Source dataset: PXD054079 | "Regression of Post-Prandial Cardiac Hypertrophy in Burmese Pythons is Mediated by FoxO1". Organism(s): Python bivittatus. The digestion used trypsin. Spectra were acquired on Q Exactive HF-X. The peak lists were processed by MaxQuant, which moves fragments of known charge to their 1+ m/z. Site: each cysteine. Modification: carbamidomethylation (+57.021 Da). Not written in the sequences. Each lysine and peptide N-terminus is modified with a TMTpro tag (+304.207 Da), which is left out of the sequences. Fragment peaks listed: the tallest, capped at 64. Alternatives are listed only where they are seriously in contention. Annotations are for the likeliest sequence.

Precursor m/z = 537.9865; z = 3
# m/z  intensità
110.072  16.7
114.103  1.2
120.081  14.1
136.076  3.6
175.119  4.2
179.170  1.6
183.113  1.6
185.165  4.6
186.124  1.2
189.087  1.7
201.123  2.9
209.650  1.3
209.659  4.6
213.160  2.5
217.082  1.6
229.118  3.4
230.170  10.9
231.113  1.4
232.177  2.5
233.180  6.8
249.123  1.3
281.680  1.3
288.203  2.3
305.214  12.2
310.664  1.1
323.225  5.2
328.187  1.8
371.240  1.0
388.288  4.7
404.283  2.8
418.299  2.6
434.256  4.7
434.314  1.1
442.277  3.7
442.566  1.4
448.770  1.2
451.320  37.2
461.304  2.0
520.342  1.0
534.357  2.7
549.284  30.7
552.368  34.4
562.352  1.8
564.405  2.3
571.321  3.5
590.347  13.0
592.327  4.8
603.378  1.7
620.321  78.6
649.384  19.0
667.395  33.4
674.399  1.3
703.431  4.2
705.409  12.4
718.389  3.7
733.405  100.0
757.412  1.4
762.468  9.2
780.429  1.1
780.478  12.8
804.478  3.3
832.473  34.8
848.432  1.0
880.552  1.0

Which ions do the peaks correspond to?
b4 at 733.405; b3 at 620.321; y1 at 451.320; b5 at 832.473; y2 at 552.368; y3 at 667.395; b2 at 549.284; y3-H2O at 649.384; y4 at 780.478; a4 at 705.409; cleaved tag at 305.214; y4-H2O at 762.468; a3 at 592.327; b1 at 434.256; int(LV-CO) at 185.165; int(LD) at 229.118; a5 at 804.478; int(LD-CO) at 201.123; y2-H2O at 534.357; int(LV) at 213.160; int(VLD) at 328.187; int(DT-CO) at 189.087; int(DT) at 217.082

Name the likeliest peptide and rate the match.
EDALVLDTK
Estimated probability: 0.99

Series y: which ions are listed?
y1, y2, y3 and y4.

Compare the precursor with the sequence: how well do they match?
With a calculated m/z of 537.9865, the error comes to 0.0 ppm.

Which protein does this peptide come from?
Protein unc-45 homolog B (UNC45B, A0A9F2WF69), residues 262 to 270.

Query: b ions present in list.
b1, b2, b3, b4 and b5.